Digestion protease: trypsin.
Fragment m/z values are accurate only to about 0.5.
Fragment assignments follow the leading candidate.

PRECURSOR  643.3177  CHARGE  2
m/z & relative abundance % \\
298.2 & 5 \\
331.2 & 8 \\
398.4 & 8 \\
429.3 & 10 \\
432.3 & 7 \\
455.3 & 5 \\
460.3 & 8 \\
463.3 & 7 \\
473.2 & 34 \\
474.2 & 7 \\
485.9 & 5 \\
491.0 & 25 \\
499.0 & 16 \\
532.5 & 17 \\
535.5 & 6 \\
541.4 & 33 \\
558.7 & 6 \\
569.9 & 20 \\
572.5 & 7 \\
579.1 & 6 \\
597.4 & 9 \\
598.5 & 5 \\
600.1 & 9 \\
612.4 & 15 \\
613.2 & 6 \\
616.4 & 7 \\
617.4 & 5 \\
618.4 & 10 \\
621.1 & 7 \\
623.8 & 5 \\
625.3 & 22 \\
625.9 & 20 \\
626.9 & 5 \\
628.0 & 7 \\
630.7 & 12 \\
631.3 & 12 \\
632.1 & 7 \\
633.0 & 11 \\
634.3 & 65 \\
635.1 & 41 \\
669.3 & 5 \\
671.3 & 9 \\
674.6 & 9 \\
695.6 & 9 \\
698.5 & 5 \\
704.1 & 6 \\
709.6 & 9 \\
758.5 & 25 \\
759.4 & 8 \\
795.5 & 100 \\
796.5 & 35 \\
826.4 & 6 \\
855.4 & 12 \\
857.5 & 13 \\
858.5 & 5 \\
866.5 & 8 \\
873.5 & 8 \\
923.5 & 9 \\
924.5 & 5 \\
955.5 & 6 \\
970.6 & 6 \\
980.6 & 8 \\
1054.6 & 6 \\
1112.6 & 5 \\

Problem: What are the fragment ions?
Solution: 331.2 [y3 +VGR], 460.3 [y4 +E], 597.4 [y5 +H], 698.5 [y6 +T], 795.5 [y7 +P], 398.4 [y7^2+], 866.5 [y8 +A], 923.5 [y9 +G], 980.6 [y10 +G], 491.0 [y10^2+], 541.4 [y11^2+ +T], 569.9 [y12^2+ +G], 826.4 [b9], 955.5 [b10 +E], 1054.6 [b11 +V], 532.5 [y11-H2O^2+], 473.2 [b6-H2O], 671.3 [b8-H2O], 463.3 [a6], 634.3 [precursor-H2O^2+], 474.2 [b6-H2O 13C], 796.5 [y7 13C], 924.5 [y9 13C]

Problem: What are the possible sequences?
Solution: FGTGGAPTHEVGR
ID confidence: confident, 99%

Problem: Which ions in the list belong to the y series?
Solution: y3, y4, y5, y6, y7, y8, y9, y10, y11 and y12.

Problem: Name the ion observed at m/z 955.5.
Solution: m/z 955.5 is b10: the first 10 residues (FGTGGAPTHE), charge 1+.

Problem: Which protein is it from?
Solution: TRUD domain-containing protein (CHLRE_01g007651v5, A0A2K3E560), residues 547 to 559.

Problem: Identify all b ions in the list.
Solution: b9, b10 and b11.